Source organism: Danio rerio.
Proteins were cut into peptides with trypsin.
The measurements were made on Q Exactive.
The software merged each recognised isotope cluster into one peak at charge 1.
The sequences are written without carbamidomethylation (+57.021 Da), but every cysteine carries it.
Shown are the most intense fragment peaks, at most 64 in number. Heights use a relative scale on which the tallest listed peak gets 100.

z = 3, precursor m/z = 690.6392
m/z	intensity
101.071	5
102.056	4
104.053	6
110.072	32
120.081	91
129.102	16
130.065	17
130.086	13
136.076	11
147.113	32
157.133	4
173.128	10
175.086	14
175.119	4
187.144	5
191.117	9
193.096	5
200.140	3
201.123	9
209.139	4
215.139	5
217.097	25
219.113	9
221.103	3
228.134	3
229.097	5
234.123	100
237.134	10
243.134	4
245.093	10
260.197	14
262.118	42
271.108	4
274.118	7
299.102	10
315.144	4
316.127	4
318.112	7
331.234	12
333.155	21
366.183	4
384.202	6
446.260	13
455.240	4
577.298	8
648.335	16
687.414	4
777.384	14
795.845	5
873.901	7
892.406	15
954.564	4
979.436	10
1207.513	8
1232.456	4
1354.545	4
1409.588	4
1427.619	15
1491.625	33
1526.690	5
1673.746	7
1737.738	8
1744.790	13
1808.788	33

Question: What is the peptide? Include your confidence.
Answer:
- NFAFVHM(ox)NNSDEAMDAIK	0.99

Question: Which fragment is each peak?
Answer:
- 102.056: immonium E
- 104.053: immonium M
- 110.072: immonium H
- 120.081: immonium F
- 129.102: y1-18
- 130.086: y1-17
- 147.113: y1
- 191.117: int FA-28
- 209.139: int VH-28
- 219.113: int FA
- 234.123: a2
- 237.134: int VH
- 245.093: b2-17
- 260.197: y2
- 262.118: b2
- 315.144: b3-18
- 316.127: b3-17
- 318.112: int AMD
- 331.234: y3
- 333.155: b3
- 366.183: int FAF
- 384.202: int FVH
- 446.260: y4
- 455.240: int AFVH
- 577.298: y5
- 648.335: y6
- 777.384: y7
- 795.845: y14^2
- 892.406: y8
- 979.436: y9
- 1207.513: y11
- 1354.545: y12
- 1427.619: y13-64
- 1491.625: y13
- 1526.690: y14-64
- 1673.746: y15-64
- 1737.738: y15
- 1744.790: y16-64
- 1808.788: y16

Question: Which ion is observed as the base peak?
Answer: m/z 234.123, ion a2, the first 2 residues (NF), charge 1+, minus CO.

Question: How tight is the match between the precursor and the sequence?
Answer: m/z (calc) = 690.6400; error = -1.2 ppm.